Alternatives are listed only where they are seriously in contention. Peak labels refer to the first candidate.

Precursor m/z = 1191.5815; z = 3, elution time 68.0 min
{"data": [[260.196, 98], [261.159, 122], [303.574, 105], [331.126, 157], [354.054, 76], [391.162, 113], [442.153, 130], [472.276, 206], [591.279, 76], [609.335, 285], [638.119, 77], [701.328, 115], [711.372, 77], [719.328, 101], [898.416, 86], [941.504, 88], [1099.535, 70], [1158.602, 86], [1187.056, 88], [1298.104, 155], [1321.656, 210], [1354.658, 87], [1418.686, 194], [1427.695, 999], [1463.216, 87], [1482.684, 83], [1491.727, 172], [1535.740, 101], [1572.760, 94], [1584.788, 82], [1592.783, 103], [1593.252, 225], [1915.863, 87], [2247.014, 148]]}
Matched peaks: y2 +IK = 260.196, y4 +PD = 472.276, y5 +H = 609.335, y7 +C[Propionamide]D = 898.416, y23(2+) = 1321.656, y25(2+) +PD = 1427.695, y26(2+) +A = 1463.216, y27(2+) +G = 1491.727, b2 +LF = 261.159, b5 +QDS = 591.279, b7 +GA = 719.328, b27(2+) = 1482.684, y11-NH3 = 1354.658, y25-H2O(2+) = 1418.686, b7-H2O = 701.328, internal QDS = 331.126, internal FQD = 391.162
Top hit: LFQDSGAPDGTLNIIHGQHEAVNFIC[Propionamide]DHPDIK [0.90]
Formula: C157H238N44O50S | Theoretical neutral mass: 3571.7154 Da | Intensity explained: 64% | Protein: Methylmalonate-semialdehyde/malonate-semialdehyde dehydrogenase [acylating], mitochondrial (ALDH6A1, Q07536) | Location: 226-257 | Taxon: Bos taurus | Neutral mass: 3571.723 Da

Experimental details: The specimen is from Bos taurus. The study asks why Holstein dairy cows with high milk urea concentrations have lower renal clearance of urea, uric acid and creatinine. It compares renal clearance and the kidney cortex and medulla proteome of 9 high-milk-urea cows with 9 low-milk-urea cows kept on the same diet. Conditions of this sample: strain: German Holstein; material: kidney cortex and medulla; medium: total mixed ration, 15% crude protein. Digestion protease: trypsin. The measurements were made on Q Exactive HF.